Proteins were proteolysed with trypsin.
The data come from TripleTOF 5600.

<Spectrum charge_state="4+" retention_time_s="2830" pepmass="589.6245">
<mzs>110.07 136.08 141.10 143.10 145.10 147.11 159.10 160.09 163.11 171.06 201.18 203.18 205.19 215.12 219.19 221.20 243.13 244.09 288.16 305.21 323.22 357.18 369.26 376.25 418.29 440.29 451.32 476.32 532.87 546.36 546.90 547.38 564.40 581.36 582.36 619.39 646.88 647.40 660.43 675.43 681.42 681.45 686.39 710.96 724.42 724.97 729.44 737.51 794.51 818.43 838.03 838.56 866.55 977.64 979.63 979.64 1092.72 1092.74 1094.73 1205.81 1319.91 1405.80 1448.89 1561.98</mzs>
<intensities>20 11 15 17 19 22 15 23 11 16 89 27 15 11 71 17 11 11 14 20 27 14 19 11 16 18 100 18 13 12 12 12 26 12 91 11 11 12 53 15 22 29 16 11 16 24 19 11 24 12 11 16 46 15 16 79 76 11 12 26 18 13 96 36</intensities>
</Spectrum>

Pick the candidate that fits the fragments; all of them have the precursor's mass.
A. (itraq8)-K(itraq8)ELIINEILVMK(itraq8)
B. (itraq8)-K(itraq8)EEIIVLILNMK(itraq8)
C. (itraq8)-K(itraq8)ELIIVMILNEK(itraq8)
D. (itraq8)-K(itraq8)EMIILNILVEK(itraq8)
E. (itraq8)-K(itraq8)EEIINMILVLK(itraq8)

The answer is A.

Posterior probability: 99%
Fragment matches: 243.13 [internal EL] | 244.09 [internal NE] | 305.21 [intact tag] | 357.18 [internal INE] | 369.26 [b1^2] | 451.32 [y1] | 582.36 [y2] | 660.43 [b6^2] | 681.42 [y3] | 737.51 [b1] | 794.51 [y4] | 838.03 [b9^2] | 838.56 [a2] | 866.55 [b2] | 979.64 [b3] | 1092.72 [b4] | 1205.81 [b5] | 1448.89 [b7] | 1561.98 [b8]